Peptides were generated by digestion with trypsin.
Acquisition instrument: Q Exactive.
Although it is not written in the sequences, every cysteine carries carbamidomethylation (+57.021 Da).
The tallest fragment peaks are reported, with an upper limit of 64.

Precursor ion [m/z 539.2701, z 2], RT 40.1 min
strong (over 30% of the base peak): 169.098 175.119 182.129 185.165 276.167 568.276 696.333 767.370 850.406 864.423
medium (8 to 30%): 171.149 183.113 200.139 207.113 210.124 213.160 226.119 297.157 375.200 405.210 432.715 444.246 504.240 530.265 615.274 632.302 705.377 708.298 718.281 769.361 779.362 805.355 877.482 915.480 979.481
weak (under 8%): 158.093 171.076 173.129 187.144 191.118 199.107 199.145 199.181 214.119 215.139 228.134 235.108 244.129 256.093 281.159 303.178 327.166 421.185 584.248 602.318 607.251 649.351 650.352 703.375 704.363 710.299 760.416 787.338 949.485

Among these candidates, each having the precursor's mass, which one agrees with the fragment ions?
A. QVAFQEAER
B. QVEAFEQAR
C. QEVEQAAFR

(A)
The number of matched b and y ions is 8 for A, 4 for B and 2 for C.

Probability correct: 0.99
Ions assigned: 850.406 y7; 175.119 y1; 632.302 y5; 200.139 a2; 779.362 y6; 504.240 y4; 375.200 y3; 530.265 p-H2O(2+); 615.274 y5-NH3; 210.124 b2-H2O; 158.093 y1-NH3; 228.134 b2; 949.485 y8; 281.159 b3-H2O